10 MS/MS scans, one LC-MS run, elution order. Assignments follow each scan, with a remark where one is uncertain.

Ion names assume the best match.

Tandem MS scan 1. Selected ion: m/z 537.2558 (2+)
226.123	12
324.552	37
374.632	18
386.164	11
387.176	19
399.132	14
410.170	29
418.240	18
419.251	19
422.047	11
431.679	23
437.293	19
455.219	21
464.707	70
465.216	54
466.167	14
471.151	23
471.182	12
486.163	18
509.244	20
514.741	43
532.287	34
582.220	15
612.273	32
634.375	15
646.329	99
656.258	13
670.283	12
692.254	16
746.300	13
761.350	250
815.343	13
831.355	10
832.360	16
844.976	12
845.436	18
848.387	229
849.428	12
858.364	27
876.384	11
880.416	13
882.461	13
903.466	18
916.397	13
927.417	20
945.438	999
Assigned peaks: y9 (945.438); y7 (761.350); y8 (848.387); y6 (646.329); y9-NH3 2+ (464.707); y5 (532.287); b5-H2O (410.170); y9-H2O (927.417); y4 (418.240); b7 (656.258); y8-NH3 (831.355)
What it could be:
  GAPSDNNAATR - very strong
Modifications: none
Molecular formula: C41H68N16O18
Calculated monoisotopic mass: 1072.4897 Da
Precursor error: +6.8 ppm

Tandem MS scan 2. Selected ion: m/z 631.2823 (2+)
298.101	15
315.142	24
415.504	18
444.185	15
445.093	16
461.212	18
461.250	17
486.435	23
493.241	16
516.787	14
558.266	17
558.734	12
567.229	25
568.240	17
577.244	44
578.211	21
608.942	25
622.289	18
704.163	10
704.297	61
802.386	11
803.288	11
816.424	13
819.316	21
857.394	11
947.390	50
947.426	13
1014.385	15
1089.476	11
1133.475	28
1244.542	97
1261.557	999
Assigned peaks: parent (1261.557); y6 (704.297); y8 (947.390); y9 (1133.475); y9 2+ (567.229); y7 (819.316); y4 (461.212); b4 (558.266); y4-NH3 (444.185)
What it could be:
  KWQDQN(deam)GNDR - moderate
  KWQDQ(deam)NGNDR - very weak
Localization is not certain.

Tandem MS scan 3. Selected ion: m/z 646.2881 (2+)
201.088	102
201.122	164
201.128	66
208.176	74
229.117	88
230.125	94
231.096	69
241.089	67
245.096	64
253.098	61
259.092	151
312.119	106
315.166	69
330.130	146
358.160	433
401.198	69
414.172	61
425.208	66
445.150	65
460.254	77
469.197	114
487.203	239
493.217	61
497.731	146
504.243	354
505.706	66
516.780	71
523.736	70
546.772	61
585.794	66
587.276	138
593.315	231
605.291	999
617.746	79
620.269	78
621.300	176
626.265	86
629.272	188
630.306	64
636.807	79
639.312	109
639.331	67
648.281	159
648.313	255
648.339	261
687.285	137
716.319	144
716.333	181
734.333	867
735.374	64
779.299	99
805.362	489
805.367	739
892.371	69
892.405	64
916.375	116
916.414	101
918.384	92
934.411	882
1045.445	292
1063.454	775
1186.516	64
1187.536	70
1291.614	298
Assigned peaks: y6 (605.291); y9 (934.411); y7 (734.333); y10 (1063.454); y8 (805.367); b3 (358.160); y5 (504.243); y10-H2O (1045.445); b4 (487.203); a2 (201.122); internal EE (259.092); internal EEA (330.130); y7-H2O (716.319); y6-H2O (587.276); b6 (687.285); b4-H2O (469.197); internal EEA-H2O (312.119); internal EA (201.088); b2 (229.117); internal ET (231.096); y3-NH3 (315.166)
What it could be:
  DIEEAETGDQGK - very strong
Modifications: none
Molecular formula: C51H82N14O25
Calculated monoisotopic mass: 1290.5576 Da
Precursor error: +3.2 ppm

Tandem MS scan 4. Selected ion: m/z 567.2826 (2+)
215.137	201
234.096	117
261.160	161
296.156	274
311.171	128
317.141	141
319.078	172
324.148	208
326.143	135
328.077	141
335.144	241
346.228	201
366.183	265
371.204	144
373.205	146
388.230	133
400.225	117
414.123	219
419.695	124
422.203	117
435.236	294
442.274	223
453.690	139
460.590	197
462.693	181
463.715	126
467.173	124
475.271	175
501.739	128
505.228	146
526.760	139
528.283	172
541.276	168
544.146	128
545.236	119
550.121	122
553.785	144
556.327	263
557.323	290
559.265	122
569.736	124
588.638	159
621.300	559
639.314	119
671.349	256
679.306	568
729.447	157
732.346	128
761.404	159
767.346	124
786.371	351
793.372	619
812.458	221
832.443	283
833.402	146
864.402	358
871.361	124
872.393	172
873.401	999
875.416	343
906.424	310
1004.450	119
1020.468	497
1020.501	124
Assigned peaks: y8 (873.401); y9 (1020.468); y7 (786.371); y5 (556.327); y6 (671.349); y4 (442.274); b2 (261.160); y9-H2O 2+ (501.739)
What it could be:
  LFSN(deam)DNPAVR - very strong
Modifications: deamidation on N4
Molecular formula: C49H76N14O17
Calculated monoisotopic mass: 1132.5513 Da
Precursor error: -0.6 ppm

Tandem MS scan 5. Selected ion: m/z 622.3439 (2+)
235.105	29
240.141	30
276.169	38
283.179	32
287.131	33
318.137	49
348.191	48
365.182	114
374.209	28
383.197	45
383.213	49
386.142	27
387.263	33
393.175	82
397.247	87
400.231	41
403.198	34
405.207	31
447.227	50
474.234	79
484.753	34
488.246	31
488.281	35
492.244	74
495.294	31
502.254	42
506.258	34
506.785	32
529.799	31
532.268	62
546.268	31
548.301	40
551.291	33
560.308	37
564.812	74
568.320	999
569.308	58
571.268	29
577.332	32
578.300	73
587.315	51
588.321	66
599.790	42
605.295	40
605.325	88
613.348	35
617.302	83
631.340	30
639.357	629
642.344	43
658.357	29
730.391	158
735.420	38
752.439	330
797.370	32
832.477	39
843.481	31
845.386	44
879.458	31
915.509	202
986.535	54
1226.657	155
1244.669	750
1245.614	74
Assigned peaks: y6 (568.320); y7 (639.357); y8 (752.439); y9 (915.509); b6 (605.325); internal GTAY (393.175); b5-H2O (474.234); b5 (492.244); y10 (986.535); b6-H2O (587.315); internal AYL (348.191); y4-NH3 (383.197); y4 (400.231); y8-NH3 (735.420); parent-H2O 2+ (613.348); y6-NH3 (551.291); a6 (577.332); b7-H2O (658.357)
What it could be:
  VGTAYLAPAPGAR - very strong
Modifications: none
Molecular formula: C56H90N16O16
Calculated monoisotopic mass: 1242.6721 Da
Precursor error: +0.9 ppm

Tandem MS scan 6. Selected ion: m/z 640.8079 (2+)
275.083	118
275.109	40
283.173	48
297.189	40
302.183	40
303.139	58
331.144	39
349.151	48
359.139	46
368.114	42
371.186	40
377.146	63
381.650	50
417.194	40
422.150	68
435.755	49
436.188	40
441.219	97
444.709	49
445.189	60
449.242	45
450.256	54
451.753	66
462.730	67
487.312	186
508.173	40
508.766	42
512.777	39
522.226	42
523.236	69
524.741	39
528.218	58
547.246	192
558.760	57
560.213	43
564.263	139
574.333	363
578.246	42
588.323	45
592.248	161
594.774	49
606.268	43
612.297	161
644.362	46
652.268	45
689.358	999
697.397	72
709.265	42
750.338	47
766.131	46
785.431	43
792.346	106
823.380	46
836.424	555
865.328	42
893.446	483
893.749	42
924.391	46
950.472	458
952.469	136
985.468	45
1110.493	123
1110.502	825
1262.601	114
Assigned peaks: y6 (689.358); y10 (1110.502); y7 (836.424); y8 (893.446); y9 (950.472); y5 (574.333); y10-NH3 2+ (547.246); b6 (592.248); y11 2+ (612.297); a6 (564.263); internal C(cam)GG (275.083); internal C(cam)GGF (422.150); internal GGFN(deam) (377.146); b5 (445.189); a5 (417.194); b3 (331.144)
What it could be:
  GLC(cam)GGFN(deam)SQIAR - very strong
Modifications: carbamidomethylation on C3 and deamidation on N7
Molecular formula: C53H85N17O18S
Calculated monoisotopic mass: 1279.5979 Da
Precursor error: +2.6 ppm

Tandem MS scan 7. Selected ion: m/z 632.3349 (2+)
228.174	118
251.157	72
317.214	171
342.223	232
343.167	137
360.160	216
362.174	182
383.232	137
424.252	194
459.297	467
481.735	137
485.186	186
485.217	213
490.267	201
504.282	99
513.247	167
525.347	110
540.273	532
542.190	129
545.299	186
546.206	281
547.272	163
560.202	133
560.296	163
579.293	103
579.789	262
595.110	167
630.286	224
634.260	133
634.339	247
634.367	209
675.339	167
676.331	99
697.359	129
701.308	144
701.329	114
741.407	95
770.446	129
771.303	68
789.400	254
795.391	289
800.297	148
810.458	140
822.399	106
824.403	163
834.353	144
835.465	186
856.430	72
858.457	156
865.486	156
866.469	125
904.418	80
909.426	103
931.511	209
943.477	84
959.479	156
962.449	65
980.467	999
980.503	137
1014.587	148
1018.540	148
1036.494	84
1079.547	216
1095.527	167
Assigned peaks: y9 (980.467); y10 2+ (540.273); y10 (1079.547); b5-H2O (424.252); y3 (317.214); y6 (675.339); y5 (547.272); y9-H2O 2+ (481.735); y7 (822.399); y8 (909.426); y9-H2O (962.449)
What it could be:
  ALVASFQN(deam)DAVK - strong
Modifications: deamidation on N8
Molecular formula: C56H90N14O19
Calculated monoisotopic mass: 1262.6507 Da
Precursor error: +3.6 ppm

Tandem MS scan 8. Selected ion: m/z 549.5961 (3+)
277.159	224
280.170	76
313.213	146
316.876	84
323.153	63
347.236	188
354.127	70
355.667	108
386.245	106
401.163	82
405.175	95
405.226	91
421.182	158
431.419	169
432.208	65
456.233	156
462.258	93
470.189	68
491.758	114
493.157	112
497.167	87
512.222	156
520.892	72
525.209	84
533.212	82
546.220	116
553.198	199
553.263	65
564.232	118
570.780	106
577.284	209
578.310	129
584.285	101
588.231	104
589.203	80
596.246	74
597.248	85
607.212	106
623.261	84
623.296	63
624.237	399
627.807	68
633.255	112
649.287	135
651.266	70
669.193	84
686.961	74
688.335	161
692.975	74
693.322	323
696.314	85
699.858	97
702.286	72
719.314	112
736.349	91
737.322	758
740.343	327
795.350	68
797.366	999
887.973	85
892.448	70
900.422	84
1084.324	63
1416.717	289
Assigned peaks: y7 (797.366); b7 (737.322); b6 (624.237); y6 (740.343); y13 (1416.717); y5 (577.284); b5 (553.198); y3 (347.236); b7-H2O (719.314); b6-NH3 (607.212); y13-H2O 2+ (699.858); y4 (462.258); a5 (525.209); a6 (596.246); y8-H2O (892.448)
What it could be:
  DN(deam)GQHALIGYDDLSK - strong
Modifications: deamidation on N2
Molecular formula: C70H107N19O27
Calculated monoisotopic mass: 1645.7584 Da
Precursor error: +4.9 ppm

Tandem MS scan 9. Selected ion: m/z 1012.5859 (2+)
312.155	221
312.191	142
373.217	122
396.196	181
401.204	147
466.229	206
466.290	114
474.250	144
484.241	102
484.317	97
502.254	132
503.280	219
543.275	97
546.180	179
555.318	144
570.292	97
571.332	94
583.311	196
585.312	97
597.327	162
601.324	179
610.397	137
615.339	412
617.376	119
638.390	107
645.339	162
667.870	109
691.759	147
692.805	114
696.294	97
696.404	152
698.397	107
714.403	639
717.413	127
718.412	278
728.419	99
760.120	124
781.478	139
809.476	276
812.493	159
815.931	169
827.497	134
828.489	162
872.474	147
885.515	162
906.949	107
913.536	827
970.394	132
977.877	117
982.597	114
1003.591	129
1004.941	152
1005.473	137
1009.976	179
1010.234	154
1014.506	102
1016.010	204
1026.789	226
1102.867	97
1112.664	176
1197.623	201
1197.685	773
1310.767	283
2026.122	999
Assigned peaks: y9 (913.536); y12 (1197.685); b7 (714.403); y13 (1310.767); b8-H2O (809.476); y5 (503.280); b6-H2O (583.311); b6 (601.324); y16 2+ (812.493); b7-H2O (696.404); b4 (401.204); b8 (827.497); b5 (502.254); parent-H2O 2+ (1003.591); y7 (717.413); b5-H2O (484.241)
What it could be:
  VATETVLLGQVPVTIN(deam)GIAK - moderate

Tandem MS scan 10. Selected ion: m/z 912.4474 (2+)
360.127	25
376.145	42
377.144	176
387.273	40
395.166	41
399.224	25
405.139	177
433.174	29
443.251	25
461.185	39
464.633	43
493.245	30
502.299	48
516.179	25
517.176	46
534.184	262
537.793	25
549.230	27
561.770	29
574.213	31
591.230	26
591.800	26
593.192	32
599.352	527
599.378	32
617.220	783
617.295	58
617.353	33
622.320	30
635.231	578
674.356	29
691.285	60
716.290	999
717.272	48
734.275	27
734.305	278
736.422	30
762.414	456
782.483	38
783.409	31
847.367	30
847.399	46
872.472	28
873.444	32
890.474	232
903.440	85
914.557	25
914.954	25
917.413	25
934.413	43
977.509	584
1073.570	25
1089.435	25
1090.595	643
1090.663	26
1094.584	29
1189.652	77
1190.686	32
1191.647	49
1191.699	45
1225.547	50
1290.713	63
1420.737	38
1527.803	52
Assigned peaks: b7-H2O (716.290); b6-H2O (617.220); y9 (1090.595); y8 (977.509); b6 (635.231); y5 (599.352); y6 (762.414); b7 (734.305); b5 (534.184); y7 (890.474); b4 (405.139); a4 (377.144); parent-H2O 2+ (903.440); y10 (1189.652); y11 (1290.713); b11 (1225.547); y4 (502.299); b7-NH3 (717.272); b8 (847.399); b9 (934.413); y3 (387.273); y7-NH3 (873.444); y13-NH3 2+ (783.409); y7-H2O (872.472); internal ETVL (443.251); b5-H2O (516.179); y9-NH3 (1073.570)
What it could be:
  SN(-nh3)GYETVLSQYPDLVR - moderate

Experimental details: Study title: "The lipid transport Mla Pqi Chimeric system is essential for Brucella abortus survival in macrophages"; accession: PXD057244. Source organism: Brucella abortus. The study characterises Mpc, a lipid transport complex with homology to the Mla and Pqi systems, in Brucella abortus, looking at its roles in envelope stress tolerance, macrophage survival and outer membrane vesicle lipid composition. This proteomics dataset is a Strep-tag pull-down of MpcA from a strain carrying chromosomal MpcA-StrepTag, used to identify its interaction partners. The sample: material: cell lysate; extract: Strep-tag affinity pull-down of MpcA (MagStrep XT beads). Digestion: trypsin. Source instrument: timsTOF Pro.